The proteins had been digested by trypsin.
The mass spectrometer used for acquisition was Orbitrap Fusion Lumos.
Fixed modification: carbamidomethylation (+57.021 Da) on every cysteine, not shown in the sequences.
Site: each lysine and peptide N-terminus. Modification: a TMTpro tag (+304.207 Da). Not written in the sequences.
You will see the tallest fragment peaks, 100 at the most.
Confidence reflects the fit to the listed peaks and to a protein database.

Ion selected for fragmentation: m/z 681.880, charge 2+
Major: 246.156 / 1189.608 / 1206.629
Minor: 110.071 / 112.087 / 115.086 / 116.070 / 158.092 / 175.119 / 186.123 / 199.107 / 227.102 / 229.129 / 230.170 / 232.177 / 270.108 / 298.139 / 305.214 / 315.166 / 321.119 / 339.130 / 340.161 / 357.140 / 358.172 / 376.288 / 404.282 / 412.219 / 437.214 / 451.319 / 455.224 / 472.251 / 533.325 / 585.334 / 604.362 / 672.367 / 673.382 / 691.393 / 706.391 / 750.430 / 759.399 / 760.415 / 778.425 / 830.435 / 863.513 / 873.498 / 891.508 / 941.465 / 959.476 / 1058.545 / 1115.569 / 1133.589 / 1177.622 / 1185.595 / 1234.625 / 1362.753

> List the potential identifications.
VEASSLPEAR
Assignment confidence: very strong, 99%

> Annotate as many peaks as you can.
112.087 is imm. R-NH3, 158.092 is y1-NH3, 175.119 is y1, 199.107 is int(PE-CO), 227.102 is int(PE), 229.129 is y2-NH3, 246.156 is y2, 298.139 is int(PEA), 305.214 is tag ion, 358.172 is y3-NH3, 376.288 is a1, 404.282 is b1, 455.224 is y4-NH3, 472.251 is y4, 533.325 is b2, 585.334 is y5, 604.362 is b3, 672.367 is y6, 673.382 is b4-H2O, 691.393 is b4, 750.430 is a5, 759.399 is y7, 760.415 is b5-H2O, 778.425 is b5, 830.435 is y8, 863.513 is a6, 873.498 is b6-H2O, 891.508 is b6, 941.465 is y9-H2O, 959.476 is y9, 1362.753 is precursor

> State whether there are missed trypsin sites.
No, none.

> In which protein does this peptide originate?
La-related protein 7 (Larp7, Q05CL8), residues 277 to 286; it is shared, with other genes numbering 1.